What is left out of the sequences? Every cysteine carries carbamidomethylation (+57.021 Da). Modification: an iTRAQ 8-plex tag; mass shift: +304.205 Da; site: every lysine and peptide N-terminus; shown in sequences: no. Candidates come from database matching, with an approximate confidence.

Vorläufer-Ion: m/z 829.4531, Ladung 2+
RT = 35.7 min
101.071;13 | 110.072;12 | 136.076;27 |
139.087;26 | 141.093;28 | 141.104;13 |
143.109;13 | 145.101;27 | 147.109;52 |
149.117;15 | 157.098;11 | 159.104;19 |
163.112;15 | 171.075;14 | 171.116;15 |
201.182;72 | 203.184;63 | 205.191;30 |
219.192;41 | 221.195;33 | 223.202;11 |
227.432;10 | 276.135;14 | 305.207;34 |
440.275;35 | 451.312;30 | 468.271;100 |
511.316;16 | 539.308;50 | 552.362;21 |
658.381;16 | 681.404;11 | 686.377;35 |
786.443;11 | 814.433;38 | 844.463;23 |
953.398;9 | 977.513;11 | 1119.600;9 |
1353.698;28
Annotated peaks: 468.271 b1 | 539.308 b2 | 814.433 b4 | 440.275 a1 | 686.377 b3 | 451.312 y1 | 136.076 Imm-Y | 844.463 y4 | 552.362 y2 | 658.381 a3 | 511.316 a2 | 101.071 Imm-Q | 786.443 a4 | 681.404 y3 | 1119.600 y6
Interpretation: YAFQYETK
Probability: 0.99
Next best: none found
Theoretical neutral mass: 1656.8973 Da
Precursor mass error: -3.4 ppm
Intensity explained: 41%
Cleavages seen: 7 of 7
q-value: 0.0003
Precursor neutral mass: 1656.892 Da
Residues whose order the peaks leave open: none

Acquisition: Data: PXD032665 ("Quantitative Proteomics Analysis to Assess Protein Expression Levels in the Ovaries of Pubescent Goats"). Material from Capra hircus was analysed. Recorded for this sample: strain: Anhui white goat; material: ovary; itraq mix: prepubertal and pubertal ovaries. The peptides come from proteins digested with trypsin. Instrument used: Q Exactive HF.